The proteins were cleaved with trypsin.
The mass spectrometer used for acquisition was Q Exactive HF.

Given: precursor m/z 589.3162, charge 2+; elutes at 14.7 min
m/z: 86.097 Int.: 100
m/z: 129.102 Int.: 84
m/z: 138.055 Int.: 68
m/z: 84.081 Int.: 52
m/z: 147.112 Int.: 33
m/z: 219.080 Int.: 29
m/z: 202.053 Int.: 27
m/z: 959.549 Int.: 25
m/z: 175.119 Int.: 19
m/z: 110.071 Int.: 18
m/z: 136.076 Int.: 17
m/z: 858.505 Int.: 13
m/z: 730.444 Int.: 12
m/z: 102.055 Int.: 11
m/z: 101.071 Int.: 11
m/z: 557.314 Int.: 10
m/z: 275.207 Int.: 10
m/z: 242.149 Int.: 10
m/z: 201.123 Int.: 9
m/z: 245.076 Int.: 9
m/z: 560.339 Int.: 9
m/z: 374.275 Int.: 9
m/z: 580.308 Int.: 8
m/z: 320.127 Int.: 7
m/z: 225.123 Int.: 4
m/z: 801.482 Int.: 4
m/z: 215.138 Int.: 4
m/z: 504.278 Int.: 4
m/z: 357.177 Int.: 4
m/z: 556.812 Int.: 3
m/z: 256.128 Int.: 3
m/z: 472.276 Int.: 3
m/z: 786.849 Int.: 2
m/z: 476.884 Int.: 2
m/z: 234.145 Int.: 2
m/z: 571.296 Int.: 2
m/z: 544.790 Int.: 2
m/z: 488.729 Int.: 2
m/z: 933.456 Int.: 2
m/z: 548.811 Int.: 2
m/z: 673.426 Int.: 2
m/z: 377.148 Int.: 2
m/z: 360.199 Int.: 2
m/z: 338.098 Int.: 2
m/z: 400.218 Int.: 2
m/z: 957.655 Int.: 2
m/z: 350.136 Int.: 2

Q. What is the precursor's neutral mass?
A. 1176.618 Da, found by subtracting 1.00728 from the m/z and multiplying the difference by 2.

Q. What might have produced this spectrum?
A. AM(ox)TGAGLADVKK
P(correct): 0.99
Alternative assignments: -

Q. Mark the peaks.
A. y1 147.112 | y2 275.207 | y3 374.275 | y5 560.339 | y6 673.426 | y7 730.444 | y8 801.482 | y9 858.505 | y10 959.549 | b2 219.080 | b3 320.127 | b4 377.148 | y1-H2O 129.102 | y4-NH3 472.276 | y11-H2O^2 544.790 | b3-CH4SO 256.128 | prec-CH4SO^2 557.314 | prec-H2O^2 580.308 | int(AGL) 242.149 | int(GLAD) 357.177 | imm(K-NH3) 84.081 | imm(L/I) 86.097

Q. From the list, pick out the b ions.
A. b2, b3 and b4.